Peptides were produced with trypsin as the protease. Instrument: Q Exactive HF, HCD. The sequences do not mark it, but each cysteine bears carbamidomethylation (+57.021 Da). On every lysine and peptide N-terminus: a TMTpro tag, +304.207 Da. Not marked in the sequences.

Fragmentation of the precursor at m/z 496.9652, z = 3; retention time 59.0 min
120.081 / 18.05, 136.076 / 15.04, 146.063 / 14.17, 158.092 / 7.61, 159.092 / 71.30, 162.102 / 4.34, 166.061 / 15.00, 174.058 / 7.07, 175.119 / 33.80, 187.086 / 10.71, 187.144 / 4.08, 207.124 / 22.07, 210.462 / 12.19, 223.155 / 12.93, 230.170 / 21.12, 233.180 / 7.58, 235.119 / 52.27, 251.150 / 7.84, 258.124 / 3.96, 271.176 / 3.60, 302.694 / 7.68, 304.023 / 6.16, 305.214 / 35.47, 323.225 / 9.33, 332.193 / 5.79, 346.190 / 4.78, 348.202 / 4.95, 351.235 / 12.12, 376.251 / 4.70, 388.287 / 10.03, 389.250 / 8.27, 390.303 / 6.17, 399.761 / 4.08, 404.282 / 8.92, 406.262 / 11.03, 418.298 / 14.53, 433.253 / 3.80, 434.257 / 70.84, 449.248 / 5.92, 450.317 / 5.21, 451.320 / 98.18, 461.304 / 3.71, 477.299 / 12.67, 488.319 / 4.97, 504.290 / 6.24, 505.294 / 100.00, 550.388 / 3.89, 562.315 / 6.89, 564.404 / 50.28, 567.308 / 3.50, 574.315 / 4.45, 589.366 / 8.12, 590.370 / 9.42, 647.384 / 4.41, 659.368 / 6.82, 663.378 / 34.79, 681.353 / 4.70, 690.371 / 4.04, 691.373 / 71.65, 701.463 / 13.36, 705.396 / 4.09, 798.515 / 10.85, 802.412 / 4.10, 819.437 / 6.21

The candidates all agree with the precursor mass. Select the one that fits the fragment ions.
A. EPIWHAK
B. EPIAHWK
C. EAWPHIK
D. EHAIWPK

Choice C, EAWPHIK. For the b and y ions, the match counts are 2 for A, 2 for B, 9 for C and 2 for D.

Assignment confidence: 99%
Ions assigned: b2 at 505.294, y1 at 451.320, b3 at 691.373, imm. W at 159.092, b1 at 434.257, internal PH at 235.119, y2 at 564.404, intact tag at 305.214, a3 at 663.378, internal PH-CO at 207.124, y3 at 701.463, internal HI-CO at 223.155, a2 at 477.299, y3++ at 351.235, a1 at 406.262, y4 at 798.515, internal HI at 251.150, internal PHI at 348.202, y4++ at 399.761, internal AW at 258.124